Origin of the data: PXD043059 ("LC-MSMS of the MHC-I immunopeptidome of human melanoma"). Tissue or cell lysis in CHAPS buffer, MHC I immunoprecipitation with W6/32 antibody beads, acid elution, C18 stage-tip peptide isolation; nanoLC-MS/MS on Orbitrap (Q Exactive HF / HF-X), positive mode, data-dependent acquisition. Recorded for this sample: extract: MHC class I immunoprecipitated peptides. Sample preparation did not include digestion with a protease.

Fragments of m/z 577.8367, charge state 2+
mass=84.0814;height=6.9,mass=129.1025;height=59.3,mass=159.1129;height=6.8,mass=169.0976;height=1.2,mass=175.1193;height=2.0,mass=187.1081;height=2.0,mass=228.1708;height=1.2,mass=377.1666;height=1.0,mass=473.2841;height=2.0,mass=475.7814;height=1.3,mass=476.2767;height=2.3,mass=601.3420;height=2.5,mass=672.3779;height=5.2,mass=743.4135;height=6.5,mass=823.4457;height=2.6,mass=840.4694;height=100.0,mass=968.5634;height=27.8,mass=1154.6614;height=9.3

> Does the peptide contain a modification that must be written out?
None to report.

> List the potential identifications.
SVKPAAQGQLR
ID confidence: 0.99

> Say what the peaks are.
840.4694	y8
968.5634	y9
1154.6614	p
84.0814	immonium K-NH3
159.1129	a2
743.4135	y7
672.3779	y6
823.4457	y8-NH3
601.3420	y5
476.2767	y9-NH3++
187.1081	b2
473.2841	y4
175.1193	y1
169.0976	b2-H2O
228.1708	int. VK

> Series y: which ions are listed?
y1, y4, y5, y6, y7, y8 and y9.

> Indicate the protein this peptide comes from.
Melanin-concentrating hormone receptor 1 (MCHR1, Q99705), residues 325 to 335.